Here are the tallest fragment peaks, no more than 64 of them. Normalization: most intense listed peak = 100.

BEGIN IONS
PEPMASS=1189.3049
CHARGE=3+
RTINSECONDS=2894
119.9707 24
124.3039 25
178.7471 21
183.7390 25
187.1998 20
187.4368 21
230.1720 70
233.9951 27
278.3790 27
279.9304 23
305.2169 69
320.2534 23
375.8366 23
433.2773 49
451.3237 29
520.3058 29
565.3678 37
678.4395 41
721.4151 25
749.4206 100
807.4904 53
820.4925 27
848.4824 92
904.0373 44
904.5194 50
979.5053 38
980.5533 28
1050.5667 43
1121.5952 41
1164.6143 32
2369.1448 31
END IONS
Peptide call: [TMTpro]-QSTQVMAASMSAFDPLK[TMTpro]NQDEINK[TMTpro] (confident, 98%)
Modifications: a TMTpro tag on the N-terminus, a TMTpro tag on K17 and a TMTpro tag on K24; Precursor error: +5.3 ppm; Explained intensity: 67%; Bond coverage: 13 of 23; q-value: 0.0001; From protein: TFG protein (Tfg, Q9Z1A1); Residues: 157-180; Protein's organism: Mus musculus; Observed mass: 3564.893 Da
Peak annotations: 451.3237 -> y(1); 565.3678 -> y(2); 678.4395 -> y(3); 807.4904 -> y(4); 1164.6143 -> y(7); 904.0373 -> y(10)^2; 433.2773 -> b(1); 520.3058 -> b(2); 749.4206 -> b(4); 848.4824 -> b(5); 979.5053 -> b(6); 1050.5667 -> b(7); 1121.5952 -> b(8); 904.5194 -> y(5)-18; 721.4151 -> a(4); 820.4925 -> a(5); 305.2169 -> whole tag

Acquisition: The biological material was derived from Mus musculus. Sample conditions: material: medial prefrontal cortex. The proteins underwent trypsin digestion. Acquired on Orbitrap Fusion Lumos.